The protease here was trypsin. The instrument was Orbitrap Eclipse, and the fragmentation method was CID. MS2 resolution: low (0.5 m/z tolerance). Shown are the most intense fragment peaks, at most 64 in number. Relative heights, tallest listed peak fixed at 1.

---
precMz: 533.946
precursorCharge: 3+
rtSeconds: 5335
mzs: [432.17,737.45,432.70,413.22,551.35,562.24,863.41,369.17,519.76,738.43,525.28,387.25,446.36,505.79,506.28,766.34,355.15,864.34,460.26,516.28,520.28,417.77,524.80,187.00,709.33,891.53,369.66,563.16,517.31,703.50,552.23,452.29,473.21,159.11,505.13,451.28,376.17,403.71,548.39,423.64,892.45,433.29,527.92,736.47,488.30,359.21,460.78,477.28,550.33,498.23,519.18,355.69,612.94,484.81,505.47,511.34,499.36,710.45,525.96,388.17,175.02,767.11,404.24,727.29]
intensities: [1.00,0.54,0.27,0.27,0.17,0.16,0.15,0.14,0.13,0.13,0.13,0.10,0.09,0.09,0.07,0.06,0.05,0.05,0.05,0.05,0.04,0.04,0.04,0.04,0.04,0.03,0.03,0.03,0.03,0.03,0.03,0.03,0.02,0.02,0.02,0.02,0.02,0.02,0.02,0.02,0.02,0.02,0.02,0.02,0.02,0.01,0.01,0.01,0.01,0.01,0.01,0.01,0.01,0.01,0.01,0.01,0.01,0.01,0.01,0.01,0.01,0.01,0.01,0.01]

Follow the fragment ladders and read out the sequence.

The neutral mass is 1598.816 Da for the 3+ precursor at m/z 533.946.

y ions in order from the C-terminus, measured from water plus a proton (19.018):
y? 505.13: +486.11 = a stretch of undetermined residues
y? 562.24: +57.11 = G
y? 709.33: +147.09 = F
y? 766.34: +57.01 = G
y? 863.41: +97.07 = P
From the end of the y ladder to the whole peptide (MH+): 736.41 = a mass that would fit K(+304.21), after taking off the terminal +304.21

b ions in order from the N-terminus, measured from a proton (1.007):
b1 452.29: +451.28 = F with the terminal +304.21
b2 551.35: +99.06 = V
b3 737.45: +186.10 = W
b5 891.53: +154.08 = a gap that could be G + P

Result: (tmtpro)-FVWPGFG(486.11 Da), incomplete where a mass is shown.

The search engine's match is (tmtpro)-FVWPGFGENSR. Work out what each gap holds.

ENSR weighs 486.219, for the gap of 486.11.
The peptide's calculated mass is 1598.817 Da.

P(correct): 99%
What each peak is:
Imm-W: 159.11
y(6) 2+: 355.15
b(3) 2+: 369.17
y(8) 2+: 432.17
b(5) 2+: 446.36
b(1): 452.29
y(4): 505.13
y(9)-H2O 2+: 516.28
b(6) 2+: 519.76
y(9) 2+: 525.28
b(2): 551.35
b(2) iso1: 552.23
y(5): 562.24
y(5) iso1: 563.16
y(6): 709.33
y(6) iso1: 710.45
b(3): 737.45
b(3) iso1: 738.43
y(7): 766.34
y(8): 863.41
y(8) iso1: 864.34
b(5): 891.53
b(5) iso1: 892.45